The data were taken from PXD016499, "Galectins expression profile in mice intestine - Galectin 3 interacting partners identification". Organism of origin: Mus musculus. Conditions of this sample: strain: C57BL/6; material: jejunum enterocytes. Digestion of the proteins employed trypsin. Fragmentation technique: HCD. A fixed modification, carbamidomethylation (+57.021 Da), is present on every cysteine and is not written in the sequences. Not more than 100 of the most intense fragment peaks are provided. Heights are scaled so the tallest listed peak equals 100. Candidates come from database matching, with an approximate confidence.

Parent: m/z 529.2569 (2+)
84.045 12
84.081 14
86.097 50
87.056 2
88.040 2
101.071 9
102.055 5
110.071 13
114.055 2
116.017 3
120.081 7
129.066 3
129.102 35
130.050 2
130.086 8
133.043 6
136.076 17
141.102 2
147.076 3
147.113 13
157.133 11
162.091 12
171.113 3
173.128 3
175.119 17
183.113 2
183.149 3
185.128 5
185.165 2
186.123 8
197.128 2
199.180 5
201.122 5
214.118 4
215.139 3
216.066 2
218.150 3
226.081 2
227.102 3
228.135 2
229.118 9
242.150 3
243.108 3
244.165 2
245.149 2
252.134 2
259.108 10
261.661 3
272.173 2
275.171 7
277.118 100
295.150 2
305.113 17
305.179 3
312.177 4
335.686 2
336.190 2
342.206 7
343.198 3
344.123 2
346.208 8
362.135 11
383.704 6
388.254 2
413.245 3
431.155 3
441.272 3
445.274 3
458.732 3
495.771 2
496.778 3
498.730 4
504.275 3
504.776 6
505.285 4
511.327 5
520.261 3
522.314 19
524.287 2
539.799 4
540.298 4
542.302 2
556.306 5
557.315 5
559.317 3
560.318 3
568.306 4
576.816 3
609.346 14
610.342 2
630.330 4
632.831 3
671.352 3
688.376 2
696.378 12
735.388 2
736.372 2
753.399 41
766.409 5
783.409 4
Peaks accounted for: y1 at 175.12 | y2 at 312.18 | y4 at 522.31 | y4++ at 261.66 | y5 at 609.35 | y5++ at 305.18 | y6 at 696.38 | y7 at 753.40 | y8++ at 458.73 | b2 at 305.11 | b3 at 362.14 | y2-NH3 at 295.15 | y4-NH3 at 505.29 | y7-H2O at 735.39 | y7-NH3 at 736.37 | b3-H2O at 344.12 | b4-H2O at 431.16 | a1 at 114.06 | a2 at 277.12 | L/I immonium at 86.10 | D immonium at 88.04 | H immonium at 110.07 | Y immonium at 136.08
Possible peptides:
- (+26)-DYGSSPLHR (0.75)